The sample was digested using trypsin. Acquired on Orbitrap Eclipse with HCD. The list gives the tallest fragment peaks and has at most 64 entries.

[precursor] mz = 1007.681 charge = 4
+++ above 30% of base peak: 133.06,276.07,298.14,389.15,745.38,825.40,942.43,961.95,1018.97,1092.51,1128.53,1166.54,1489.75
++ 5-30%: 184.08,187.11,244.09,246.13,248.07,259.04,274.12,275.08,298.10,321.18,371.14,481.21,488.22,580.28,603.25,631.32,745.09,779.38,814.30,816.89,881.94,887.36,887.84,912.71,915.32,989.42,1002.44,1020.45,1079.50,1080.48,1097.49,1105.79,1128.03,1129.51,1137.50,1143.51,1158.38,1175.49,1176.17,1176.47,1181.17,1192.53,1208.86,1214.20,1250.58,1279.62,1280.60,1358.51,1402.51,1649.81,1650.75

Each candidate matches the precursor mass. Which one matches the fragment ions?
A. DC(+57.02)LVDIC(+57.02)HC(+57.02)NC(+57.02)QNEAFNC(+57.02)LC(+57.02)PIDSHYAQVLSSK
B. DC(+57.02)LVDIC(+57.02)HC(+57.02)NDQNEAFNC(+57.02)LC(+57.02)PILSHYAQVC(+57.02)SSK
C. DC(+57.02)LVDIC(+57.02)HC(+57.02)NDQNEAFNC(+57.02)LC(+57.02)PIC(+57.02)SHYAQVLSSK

The answer is B.

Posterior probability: 0.99
Ion assignments: 244.09 DQ internal, 246.13 C(+57.02)L-28 internal, 248.07 a2, 274.12 C(+57.02)L internal, 275.08 C(+57.02)N internal, 276.07 b2, 321.18 y3, 371.14 b3-18, 389.15 b3, 481.21 y4, 488.22 b4, 580.28 y5, 603.25 b5, 745.38 y13(2+), 779.38 y7, 814.30 b13-17(2+), 816.89 y14-17(2+), 825.40 y14(2+), 881.94 y15(2+), 942.43 y8, 961.95 y16(2+), 1018.97 y17(2+), 1079.50 y9, 1092.51 y18(2+), 1128.03 y19(2+), 1128.53 y19(2+) M+1, 1166.54 y10, 1279.62 y11, 1489.75 y13, 1649.81 y14